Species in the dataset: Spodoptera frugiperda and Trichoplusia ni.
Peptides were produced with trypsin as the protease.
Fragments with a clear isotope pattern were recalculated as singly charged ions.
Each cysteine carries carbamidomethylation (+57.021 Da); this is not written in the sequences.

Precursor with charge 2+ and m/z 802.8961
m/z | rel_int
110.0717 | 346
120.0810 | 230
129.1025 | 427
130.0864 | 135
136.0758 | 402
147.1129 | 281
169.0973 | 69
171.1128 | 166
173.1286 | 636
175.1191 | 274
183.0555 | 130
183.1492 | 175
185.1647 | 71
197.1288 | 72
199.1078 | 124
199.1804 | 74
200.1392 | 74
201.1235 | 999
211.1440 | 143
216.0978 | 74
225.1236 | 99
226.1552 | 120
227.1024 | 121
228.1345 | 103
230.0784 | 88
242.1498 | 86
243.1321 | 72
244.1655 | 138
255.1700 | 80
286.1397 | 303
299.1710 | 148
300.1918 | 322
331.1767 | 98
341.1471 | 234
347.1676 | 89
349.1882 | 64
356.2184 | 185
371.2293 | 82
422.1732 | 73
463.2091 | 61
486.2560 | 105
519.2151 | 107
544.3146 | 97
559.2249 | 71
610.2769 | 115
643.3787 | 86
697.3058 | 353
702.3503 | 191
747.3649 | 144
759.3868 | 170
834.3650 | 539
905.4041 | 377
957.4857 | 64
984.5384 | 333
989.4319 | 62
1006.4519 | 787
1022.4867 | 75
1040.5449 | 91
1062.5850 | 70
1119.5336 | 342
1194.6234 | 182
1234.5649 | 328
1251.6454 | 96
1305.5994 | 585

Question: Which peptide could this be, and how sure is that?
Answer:
- SLVADITAHSFCGAR | high, 99%

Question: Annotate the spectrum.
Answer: 201.1235 b2, 1006.4519 y9, 173.1286 a2, 1305.5994 y12, 834.3650 y7, 905.4041 y8, 697.3058 y6, 110.0717 Imm-H, 1119.5336 y10, 1234.5649 y11, 300.1918 b3, 286.1397 int VAD, 175.1191 y1, 120.0810 Imm-F, 759.3868 y14 2+, 171.1128 int VA, 610.2769 y5, 486.2560 b5, 371.2293 b4, 989.4319 y9-NH3, 463.2091 y4

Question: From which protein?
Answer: Beta-hexosaminidase (fdl, B1P868, Spodoptera frugiperda), residues 203 to 217.

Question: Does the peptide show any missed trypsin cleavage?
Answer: None present.

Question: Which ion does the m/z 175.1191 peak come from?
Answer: The ion at m/z 175.1191 is y1, corresponding to the last residue (R), charge 1+.

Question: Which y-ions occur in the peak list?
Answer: y1, y4, y5, y6, y7, y8, y9, y10, y11, y12 and y14.